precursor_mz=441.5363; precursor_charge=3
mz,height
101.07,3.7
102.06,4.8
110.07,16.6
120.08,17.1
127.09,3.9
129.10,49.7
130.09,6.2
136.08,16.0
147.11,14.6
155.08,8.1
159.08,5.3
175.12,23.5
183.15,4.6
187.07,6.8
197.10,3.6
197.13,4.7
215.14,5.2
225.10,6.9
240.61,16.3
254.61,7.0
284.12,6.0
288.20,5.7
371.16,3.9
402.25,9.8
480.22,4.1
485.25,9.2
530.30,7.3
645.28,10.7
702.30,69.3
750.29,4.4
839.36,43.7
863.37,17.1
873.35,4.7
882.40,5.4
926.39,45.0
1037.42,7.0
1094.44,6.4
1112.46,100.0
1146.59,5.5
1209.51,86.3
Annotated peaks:
imm(E) 102.06
imm(H) 110.07
imm(F) 120.08
int PG-CO 127.09
imm(Y) 136.08
int PG 155.08
int GE-CO 159.08
y1 175.12
a2 183.15
int GE 187.07
int SH-CO 197.10
int SH 225.10
int PGE 284.12
int PGES 371.16
y3 485.25
y4 645.28
y5 702.30
y6 839.36
y7 926.39
y8-H2O 1037.42
y9-H2O 1094.44
y9 1112.46
y10 1209.51
Match: LPGESHGC(+57.02)FYR
Assignment confidence: confident, 99%
Modifications: carbamidomethylation on C8
Error: -0.2 ppm
Share of listed intensity explained: 75%
Cleavages seen: 8 of 10
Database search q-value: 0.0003
Measured neutral mass: 1321.587 Da
Residues whose order the peaks leave open: G3-E4, F9-Y10

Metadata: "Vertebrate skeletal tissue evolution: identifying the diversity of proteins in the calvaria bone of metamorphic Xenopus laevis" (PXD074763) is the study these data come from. Sample species: Xenopus laevis. Recorded for this sample: material: calvaria bone (frontoparietal); time: stage NF60 (metamorphic tadpole). The peptides result from digestion with trypsin. The spectra were recorded on Q Exactive HF-X. Note that fragments of known charge are reported as if singly charged.